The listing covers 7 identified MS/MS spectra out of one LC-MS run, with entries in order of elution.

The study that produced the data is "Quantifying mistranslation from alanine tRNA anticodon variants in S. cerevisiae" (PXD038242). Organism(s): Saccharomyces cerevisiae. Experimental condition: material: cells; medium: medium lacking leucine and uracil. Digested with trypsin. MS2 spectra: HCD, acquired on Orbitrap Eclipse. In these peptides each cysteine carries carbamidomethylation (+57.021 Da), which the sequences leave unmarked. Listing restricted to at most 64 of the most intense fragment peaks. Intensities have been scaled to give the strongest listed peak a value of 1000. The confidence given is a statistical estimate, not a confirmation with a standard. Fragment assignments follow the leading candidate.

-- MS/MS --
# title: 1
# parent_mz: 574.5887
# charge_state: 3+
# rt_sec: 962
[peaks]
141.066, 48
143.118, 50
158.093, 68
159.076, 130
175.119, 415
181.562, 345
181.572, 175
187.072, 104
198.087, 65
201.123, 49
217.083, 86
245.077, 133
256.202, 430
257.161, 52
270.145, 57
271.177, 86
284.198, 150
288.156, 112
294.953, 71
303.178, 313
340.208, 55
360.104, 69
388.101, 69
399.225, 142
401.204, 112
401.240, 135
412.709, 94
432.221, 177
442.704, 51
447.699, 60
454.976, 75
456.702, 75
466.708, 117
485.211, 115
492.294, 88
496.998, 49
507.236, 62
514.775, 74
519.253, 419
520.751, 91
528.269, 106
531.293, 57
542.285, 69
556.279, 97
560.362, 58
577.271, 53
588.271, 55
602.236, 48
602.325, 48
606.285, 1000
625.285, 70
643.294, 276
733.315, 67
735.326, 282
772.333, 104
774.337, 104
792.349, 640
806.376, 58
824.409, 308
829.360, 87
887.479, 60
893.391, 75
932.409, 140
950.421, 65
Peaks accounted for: y1 = 175.12; y2 = 303.18; y3 = 432.22; y4 = 519.25; y5 = 606.29; y6 = 735.33; y7 = 792.35; y8 = 893.39; y9 = 950.42; b2 = 284.20; b3 = 399.23; b4 = 528.27; b5 = 643.29; b6 = 772.33; b7 = 829.36; y1-NH3 = 158.09; y5-H2O = 588.27; y7-H2O = 774.34; y9-H2O = 932.41; y9-H2O^2 = 466.71; b5-H2O = 625.29; b8-H2O^2 = 456.70; b9-H2O^2 = 485.21; a1 = 143.12; a2 = 256.20; internal-GT-H2O = 141.07; internal-GT = 159.08; internal-EG = 187.07; internal-ES = 217.08; internal-DE = 245.08; internal-DED = 360.10
Potential peptides:
* K(+42.01)LDEDEGTGESSEQR 0.90
* (+42.01)-KLDEDEGTGESSEQR 0.05
Precursor mass error: +3.2 ppm

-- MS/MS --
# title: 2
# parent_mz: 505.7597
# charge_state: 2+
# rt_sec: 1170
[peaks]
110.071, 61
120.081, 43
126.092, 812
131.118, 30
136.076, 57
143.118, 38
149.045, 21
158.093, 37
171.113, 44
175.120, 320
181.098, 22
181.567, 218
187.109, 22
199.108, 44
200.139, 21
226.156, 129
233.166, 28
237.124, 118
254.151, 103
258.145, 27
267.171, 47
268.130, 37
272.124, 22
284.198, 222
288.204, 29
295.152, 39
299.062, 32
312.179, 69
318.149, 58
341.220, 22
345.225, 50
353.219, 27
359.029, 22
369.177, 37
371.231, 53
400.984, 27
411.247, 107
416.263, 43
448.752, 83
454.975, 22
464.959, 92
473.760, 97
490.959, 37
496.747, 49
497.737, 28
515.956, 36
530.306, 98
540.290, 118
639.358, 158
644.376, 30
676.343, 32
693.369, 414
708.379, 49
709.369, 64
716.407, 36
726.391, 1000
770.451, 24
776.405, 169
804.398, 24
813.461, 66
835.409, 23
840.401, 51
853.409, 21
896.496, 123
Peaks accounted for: y1 = 175.12; y2 = 288.20; y3 = 416.26; y4 = 530.31; y5 = 693.37; y6 = 840.40; b2 = 318.15; y1-NH3 = 158.09; y5-NH3 = 676.34; y6-CH4SO = 776.41; b2-CH4SO = 254.15; a1 = 143.12; prec-CH4SO^2 = 473.76; immonium K(ac)-NH3 = 126.09; immonium Y = 136.08
Potential peptides:
* K(+42.01)M(+15.99)YNQLR 0.99
Precursor mass error: +3.3 ppm

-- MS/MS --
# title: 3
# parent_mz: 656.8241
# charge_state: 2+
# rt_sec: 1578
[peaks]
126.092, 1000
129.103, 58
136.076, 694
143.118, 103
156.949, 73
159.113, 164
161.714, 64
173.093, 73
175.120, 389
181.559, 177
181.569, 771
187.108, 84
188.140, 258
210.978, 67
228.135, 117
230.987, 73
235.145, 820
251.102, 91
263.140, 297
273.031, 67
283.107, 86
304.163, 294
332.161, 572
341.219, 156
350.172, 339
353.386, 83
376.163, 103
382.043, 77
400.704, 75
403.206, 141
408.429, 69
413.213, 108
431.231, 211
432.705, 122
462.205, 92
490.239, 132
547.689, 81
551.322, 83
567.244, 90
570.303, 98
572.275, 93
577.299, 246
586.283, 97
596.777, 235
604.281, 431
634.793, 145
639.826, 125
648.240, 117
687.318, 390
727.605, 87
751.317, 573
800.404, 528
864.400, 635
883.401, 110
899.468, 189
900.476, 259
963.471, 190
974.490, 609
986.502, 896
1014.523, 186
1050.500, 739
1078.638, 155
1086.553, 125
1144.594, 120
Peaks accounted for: y1 = 175.12; y3 = 403.21; y4 = 490.24; y5 = 604.28; y6 = 751.32; y6^2 = 376.16; y7 = 864.40; y7^2 = 432.71; y8 = 963.47; y9 = 1050.50; b2 = 263.14; b3 = 350.17; y6-CH4SO = 687.32; y7-CH4SO = 800.40; y7-CH4SO^2 = 400.70; y8-CH4SO = 899.47; y9-CH4SO = 986.50; b3-H2O = 332.16; b4-H2O = 431.23; a2 = 235.15; internal-SV-CO = 159.11; internal-SV = 187.11; internal-YS = 251.10; internal-IM(+15.99)NS = 462.21; immonium Y = 136.08
Potential peptides:
* VYSVIM(+15.99)NSNNR 0.99
Precursor mass error: +7.2 ppm

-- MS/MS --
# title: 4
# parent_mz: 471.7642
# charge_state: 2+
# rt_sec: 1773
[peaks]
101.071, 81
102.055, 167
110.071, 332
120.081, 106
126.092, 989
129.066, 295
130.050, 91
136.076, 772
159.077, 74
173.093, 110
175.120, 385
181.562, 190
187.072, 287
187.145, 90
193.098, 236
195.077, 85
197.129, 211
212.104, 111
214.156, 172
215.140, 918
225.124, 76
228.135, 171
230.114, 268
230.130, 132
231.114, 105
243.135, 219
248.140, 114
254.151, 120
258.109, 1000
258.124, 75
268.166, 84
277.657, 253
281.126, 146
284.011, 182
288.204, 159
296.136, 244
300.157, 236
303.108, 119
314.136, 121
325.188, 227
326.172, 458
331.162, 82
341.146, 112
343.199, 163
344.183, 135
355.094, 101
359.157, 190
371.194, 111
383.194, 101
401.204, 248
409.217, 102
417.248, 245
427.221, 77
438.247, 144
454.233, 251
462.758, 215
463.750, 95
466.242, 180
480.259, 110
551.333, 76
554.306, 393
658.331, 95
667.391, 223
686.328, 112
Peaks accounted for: y1 = 175.12; y2 = 288.20; y3 = 417.25; y4 = 554.31; y4^2 = 277.66; y5 = 667.39; b2-H2O = 258.12; a1 = 101.07; a2 = 248.14; prec-H2O^2 = 462.76; immonium E = 102.06; immonium H = 110.07; immonium F = 120.08
Potential peptides:
* QFLHELR 0.99
Precursor mass error: +5.9 ppm

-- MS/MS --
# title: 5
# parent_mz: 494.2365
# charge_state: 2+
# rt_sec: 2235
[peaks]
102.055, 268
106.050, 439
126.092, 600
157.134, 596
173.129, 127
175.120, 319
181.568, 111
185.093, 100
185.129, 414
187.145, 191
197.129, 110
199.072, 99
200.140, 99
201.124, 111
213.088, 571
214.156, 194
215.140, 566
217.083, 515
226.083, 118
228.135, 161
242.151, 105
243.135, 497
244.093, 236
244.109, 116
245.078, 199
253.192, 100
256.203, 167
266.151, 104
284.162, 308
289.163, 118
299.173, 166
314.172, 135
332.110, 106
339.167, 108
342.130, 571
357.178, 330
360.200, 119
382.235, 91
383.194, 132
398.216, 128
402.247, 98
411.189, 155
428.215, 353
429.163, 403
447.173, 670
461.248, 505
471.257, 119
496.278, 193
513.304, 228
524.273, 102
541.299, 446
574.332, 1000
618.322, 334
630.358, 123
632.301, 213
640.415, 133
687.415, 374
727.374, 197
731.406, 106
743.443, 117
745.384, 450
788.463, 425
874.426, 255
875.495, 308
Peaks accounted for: y1 = 106.05; y4 = 447.17; b2 = 185.13; b3 = 314.17; b4 = 428.22; b5 = 541.30; y2-H2O = 217.08; y3-H2O = 332.11; y4-H2O = 429.16; b4-NH3 = 411.19; b5-NH3 = 524.27; a2 = 157.13; a5 = 513.30; internal-LEN-H2O = 339.17; internal-PDE = 342.13; internal-LEN = 357.18; immonium E = 102.06
Potential peptides:
* ALENLPDES 0.99
Precursor mass error: +2.8 ppm
Further peaks fit a co-eluting peptide: LSTILTANR, charge 2, m/z 494.80; its peaks: y1 = 175.12; b2 = 201.12; y2 = 289.16; y3 = 360.20; y4 = 461.25; y5 = 574.33; y6 = 687.42; y7 = 788.46; y8 = 875.50

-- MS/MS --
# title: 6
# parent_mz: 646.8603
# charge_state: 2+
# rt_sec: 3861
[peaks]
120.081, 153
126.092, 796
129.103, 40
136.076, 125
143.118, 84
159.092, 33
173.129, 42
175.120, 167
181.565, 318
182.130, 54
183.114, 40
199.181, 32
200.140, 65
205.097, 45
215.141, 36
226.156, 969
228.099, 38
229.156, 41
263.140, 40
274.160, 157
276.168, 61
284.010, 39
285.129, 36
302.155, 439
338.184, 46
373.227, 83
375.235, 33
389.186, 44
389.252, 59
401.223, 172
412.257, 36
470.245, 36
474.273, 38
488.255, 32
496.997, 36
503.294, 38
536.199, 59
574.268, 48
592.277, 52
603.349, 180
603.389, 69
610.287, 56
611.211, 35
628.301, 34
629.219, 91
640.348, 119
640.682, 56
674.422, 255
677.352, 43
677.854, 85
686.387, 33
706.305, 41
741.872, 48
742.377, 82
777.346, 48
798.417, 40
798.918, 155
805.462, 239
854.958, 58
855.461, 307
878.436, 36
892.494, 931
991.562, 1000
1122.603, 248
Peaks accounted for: y1 = 175.12; y2 = 276.17; y3 = 389.25; y5 = 603.39; y6 = 674.42; y7 = 805.46; y8 = 892.49; y9 = 991.56; y10 = 1122.60; b2 = 302.16; b3 = 401.22; b4 = 488.26; b2-NH3 = 285.13; b4-H2O = 470.25; a1 = 143.12; a2 = 274.16; a3 = 373.23; internal-TL = 215.14; internal-VSMA = 389.19; immonium K(ac)-NH3 = 126.09
Potential peptides:
* K(+42.01)MVSMATLITR 0.99
Precursor mass error: +5.3 ppm

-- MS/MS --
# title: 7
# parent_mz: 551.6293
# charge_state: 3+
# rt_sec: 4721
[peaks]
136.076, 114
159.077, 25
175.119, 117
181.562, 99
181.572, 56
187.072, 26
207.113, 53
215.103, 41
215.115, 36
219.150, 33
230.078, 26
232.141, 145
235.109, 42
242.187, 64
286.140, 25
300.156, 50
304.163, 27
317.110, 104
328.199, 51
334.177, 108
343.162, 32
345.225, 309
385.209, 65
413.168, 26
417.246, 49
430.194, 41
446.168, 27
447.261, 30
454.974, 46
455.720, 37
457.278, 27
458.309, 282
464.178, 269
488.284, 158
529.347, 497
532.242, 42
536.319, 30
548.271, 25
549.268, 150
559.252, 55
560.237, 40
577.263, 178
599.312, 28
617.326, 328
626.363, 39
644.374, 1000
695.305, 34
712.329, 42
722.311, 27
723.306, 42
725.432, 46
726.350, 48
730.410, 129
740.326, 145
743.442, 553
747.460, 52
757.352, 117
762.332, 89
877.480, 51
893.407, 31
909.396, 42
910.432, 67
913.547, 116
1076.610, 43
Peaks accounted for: y1 = 175.12; y2 = 232.14; y3 = 345.23; y4 = 458.31; y5 = 529.35; y6 = 644.37; y7 = 743.44; y8 = 913.55; y8^2 = 457.28; y9 = 1076.61; b2 = 235.11; b4 = 464.18; b5 = 577.26; b6 = 740.33; b7 = 910.43; b7^2 = 455.72; y2-NH3 = 215.12; y3-NH3 = 328.20; y6-H2O = 626.36; y7-H2O = 725.43; b4-H2O = 446.17; b5-H2O = 559.25; b5-NH3 = 560.24; b6-H2O = 722.31; b6-NH3 = 723.31; b7-NH3 = 893.41; a2 = 207.11; a5 = 549.27; a6 = 712.33; internal-DA-CO = 159.08; internal-DA = 187.07; internal-VD = 215.10; internal-ND = 230.08; internal-VDA = 286.14; internal-DAL = 300.16; internal-SND = 317.11; internal-YK(+42.01) = 334.18; internal-NDI = 343.16; internal-K(+42.01)VD = 385.21; internal-SNDI = 430.19; internal-IYK(+42.01) = 447.26; internal-YK(+42.01)VD = 548.27; immonium Y = 136.08
Potential peptides:
* FSNDIYK(+42.01)VDALLGR 0.99
Precursor mass error: +5.5 ppm